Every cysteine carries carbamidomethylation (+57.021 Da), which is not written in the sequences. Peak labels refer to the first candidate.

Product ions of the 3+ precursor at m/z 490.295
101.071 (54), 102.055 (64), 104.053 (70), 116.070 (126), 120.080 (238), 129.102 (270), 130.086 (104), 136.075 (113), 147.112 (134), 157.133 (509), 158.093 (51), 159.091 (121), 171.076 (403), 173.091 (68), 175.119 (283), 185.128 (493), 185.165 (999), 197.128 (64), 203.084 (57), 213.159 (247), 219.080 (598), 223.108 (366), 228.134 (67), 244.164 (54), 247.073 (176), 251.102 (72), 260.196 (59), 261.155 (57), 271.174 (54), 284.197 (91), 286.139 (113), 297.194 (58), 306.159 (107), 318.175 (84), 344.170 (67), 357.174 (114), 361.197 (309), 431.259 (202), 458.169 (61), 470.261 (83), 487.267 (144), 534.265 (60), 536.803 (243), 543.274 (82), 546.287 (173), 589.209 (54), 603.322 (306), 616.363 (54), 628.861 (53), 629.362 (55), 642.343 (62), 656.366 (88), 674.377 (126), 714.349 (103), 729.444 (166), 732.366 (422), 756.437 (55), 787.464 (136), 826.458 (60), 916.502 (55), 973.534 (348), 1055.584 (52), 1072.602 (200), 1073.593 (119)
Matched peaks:
- y(1), 147.112
- y(2), 261.155
- y(3), 318.175
- y(4), 431.259
- y(5), 546.287
- y(6), 674.377
- y(7), 787.464
- y(8), 916.502
- y(9), 973.534
- y(9) 2+, 487.267
- y(10), 1072.602
- y(10) 2+, 536.803
- y(12) 2+, 628.861
- b(2), 213.159
- b(3), 284.197
- y(1)-H2O, 129.102
- y(1)-NH3, 130.086
- y(6)-H2O, 656.366
- y(10)-NH3, 1055.584
- a(2), 185.165
- int VGE, 286.139
- imm. E, 102.055
- y(12) 2+ isotope, 629.362
First choice: VIAIVGEIKDIGNK
Est. probability: 0.99
Other contenders: nothing close
Modified residues: none; Theoretical neutral mass: 1467.8661 Da; Matched intensity: 39%; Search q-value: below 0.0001; Protein: peptidylprolyl isomerase (DPMN_100765, A0A9D4LHI0); Location: 52-65; Stretches of unproven order: V1-I2

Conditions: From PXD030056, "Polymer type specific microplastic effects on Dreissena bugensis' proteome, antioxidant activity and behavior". Source species: Dreissena rostriformis bugensis. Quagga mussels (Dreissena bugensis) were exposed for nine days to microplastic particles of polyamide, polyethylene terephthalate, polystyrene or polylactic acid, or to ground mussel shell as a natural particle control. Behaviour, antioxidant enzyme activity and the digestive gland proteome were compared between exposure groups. The proteins had been digested by trypsin. Note that the instrument was Q Exactive HF-X.